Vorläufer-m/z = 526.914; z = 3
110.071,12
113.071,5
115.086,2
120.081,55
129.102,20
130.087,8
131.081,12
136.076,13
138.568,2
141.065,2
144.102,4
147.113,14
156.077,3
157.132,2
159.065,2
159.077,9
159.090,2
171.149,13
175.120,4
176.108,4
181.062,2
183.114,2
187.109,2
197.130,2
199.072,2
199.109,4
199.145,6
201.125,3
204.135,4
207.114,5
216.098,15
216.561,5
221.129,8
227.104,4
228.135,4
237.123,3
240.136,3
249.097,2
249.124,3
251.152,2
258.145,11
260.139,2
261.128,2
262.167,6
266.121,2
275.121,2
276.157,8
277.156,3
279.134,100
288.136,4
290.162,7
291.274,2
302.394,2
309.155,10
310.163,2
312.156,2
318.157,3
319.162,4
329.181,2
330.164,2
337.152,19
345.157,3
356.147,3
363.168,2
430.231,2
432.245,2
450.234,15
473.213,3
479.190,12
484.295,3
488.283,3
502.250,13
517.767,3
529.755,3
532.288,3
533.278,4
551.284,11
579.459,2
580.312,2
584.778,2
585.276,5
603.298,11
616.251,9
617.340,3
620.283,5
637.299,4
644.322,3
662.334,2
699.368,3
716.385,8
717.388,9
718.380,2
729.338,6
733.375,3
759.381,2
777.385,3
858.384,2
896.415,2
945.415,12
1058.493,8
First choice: GTFSQLSELHC[+57.0215]D[+57.0215]K
Chance of being right: 0.75
Other possibilities: other - 0.25
Observed mass: 1577.720 Da
Fragment ions:
110.07 imm. H
120.08 imm. F
129.10 y1-H2O
130.09 y1-NH3
131.08 a2
141.07 b2-H2O
147.11 y1
159.08 b2
288.14 b3-H2O
319.16 y2
329.18 int SQL
345.16 int FSQ-H2O
363.17 int FSQ
473.21 y7^2
479.19 y3
529.76 y8^2
584.78 y9-H2O^2
585.28 y9-NH3^2
616.25 y4
637.30 y10^2
729.34 y5
858.38 y6
945.42 y7
1058.49 y8

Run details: The sample was obtained from Homo sapiens. Wound fluid proteins separated by gel; gel regions excised, reduced, alkylated, in-gel trypsin digested; retention time peptide standards spiked; nano-LC with trap column, 90 min gradient; Q Exactive HF data-dependent acquisition, label-free. Sample conditions: material: wound fluid; clinical group: fingertip amputation wound; treatment: silicone finger cap. enzyme=trypsin. Data were collected on Q Exactive HF.